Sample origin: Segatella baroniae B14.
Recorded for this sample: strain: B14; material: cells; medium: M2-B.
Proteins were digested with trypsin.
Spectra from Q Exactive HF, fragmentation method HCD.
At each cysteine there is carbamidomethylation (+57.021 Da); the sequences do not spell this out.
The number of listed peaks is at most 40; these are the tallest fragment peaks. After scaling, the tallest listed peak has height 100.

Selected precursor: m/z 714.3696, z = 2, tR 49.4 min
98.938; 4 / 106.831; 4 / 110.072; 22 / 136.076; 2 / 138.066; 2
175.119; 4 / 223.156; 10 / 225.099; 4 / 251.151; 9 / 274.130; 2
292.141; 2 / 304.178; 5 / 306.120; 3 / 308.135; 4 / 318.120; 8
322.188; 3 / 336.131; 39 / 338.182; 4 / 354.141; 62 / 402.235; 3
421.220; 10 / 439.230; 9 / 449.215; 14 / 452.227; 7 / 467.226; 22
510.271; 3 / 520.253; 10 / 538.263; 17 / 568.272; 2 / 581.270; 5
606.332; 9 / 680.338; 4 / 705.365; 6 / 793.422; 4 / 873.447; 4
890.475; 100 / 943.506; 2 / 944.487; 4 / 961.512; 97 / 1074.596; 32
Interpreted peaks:
mz,ion
175.119,y1 +R
452.227,y3 +YN
581.270,y4 +E
680.338,y5 +V
793.422,y6 +L
890.475,y7 +P
961.512,y8 +A
1074.596,y9 +I
606.332,y10 2+ +H
354.141,b3 +ESH
467.226,b4 +I
538.263,b5 +A
873.447,y7-NH3
943.506,y8-H2O
944.487,y8-NH3
336.131,b3-H2O
449.215,b4-H2O
520.253,b5-H2O
439.230,a4
510.271,a5
705.365,prec-H2O 2+
223.156,int. HI-CO
225.099,int. SH
251.151,int. HI
322.188,int. HIA
338.182,int. SHI
110.072,H immonium
136.076,Y immonium
ID: ESHIAPLVEYNR (prob. 99%)
Formula: C63H98N18O20 | Monoisotopic mass: 1426.7205 Da | Precursor mass error: +2.9 ppm | Explained intensity: 91% | Bond coverage: 9 of 11 | Order not shown by the fragments: E1-S2, Y10-N11